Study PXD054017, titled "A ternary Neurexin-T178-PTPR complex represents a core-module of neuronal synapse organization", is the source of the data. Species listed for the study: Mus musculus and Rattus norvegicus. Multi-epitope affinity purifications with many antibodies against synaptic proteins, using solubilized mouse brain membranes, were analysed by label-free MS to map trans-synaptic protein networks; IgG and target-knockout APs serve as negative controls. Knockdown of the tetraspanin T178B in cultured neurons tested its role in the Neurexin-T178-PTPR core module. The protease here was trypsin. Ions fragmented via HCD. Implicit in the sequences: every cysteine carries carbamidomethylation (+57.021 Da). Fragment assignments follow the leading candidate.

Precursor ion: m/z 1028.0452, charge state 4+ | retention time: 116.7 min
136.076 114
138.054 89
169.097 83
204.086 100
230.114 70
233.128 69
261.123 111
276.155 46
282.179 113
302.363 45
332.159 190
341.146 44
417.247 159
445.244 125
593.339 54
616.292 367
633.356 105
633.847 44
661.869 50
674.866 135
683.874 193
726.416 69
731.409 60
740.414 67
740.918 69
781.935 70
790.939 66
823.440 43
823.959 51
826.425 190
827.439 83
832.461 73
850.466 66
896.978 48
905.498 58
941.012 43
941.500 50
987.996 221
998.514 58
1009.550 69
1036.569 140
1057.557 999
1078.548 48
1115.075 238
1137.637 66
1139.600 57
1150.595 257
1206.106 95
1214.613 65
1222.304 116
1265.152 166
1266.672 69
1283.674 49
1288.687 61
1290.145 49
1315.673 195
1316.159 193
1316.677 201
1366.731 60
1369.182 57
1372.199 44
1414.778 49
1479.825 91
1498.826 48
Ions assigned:
ion	m/z
y2 +EK	276.155
y6	616.292
y8 +PL	826.425
y10 +PL	1036.569
y14	1414.778
y16 2+ +ER	850.466
y20 2+	1057.557
y21 2+ +D	1115.075
y22 2+ +A	1150.595
y23 2+ +Q	1214.613
y24 2+ +T	1265.152
y25 2+ +T	1315.673
y26 2+ +L	1372.199
y34 3+	1222.304
y36 3+ +AL	1283.674
b2 +YP	261.123
b3 +A	332.159
b4 +L	445.244
b10	1137.637
b11 2+ +Q	633.356
b12 +T	1366.731
b12 2+	683.874
b13 +L	1479.825
b13 2+	740.414
b14 2+ +T	790.939
b16 2+ +TQ	905.498
b17 2+ +A	941.012
b18 2+ +D	998.514
y23-NH3 2+	1206.106
b12-H2O 2+	674.866
b13-H2O 2+	731.409
b14-H2O 2+	781.935
b15-H2O 2+	832.461
b16-NH3 2+	896.978
a2	233.128
a4	417.247
internal-PA	169.097
internal-TQ	230.114
internal-PAL	282.179
internal-PGGE	341.146
Y immonium	136.076
b11 2+ isotope	633.847
b13 2+ isotope	740.918
y8 isotope	827.439
b17 2+ isotope	941.500
y25 2+ isotope	1316.159
y25 2+ 2nd isotope	1316.677
Sequences that fit:
* YPALPRPLTQQTLTTQADPSTEERPPALPLPLPGGEEK | 0.98
Modifications: none | Elemental formula: C183H294N48O59 | Monoisotopic mass: 4108.1481 Da | Error: +0.9 ppm | Intensity explained: 84% | Bonds covered: 18 of 37 | Protein match: Synaptotagmin-3 (Syt3, O35681) | Protein positions: 228-265 | Species: Mus musculus | Observed mass: 4108.152 Da | Stretches of unproven order: Y1-P2, P5-Q10, P19-E22, E23-R24, P25-L28, P29-L30, P31-L32, P33-E36, E37-K38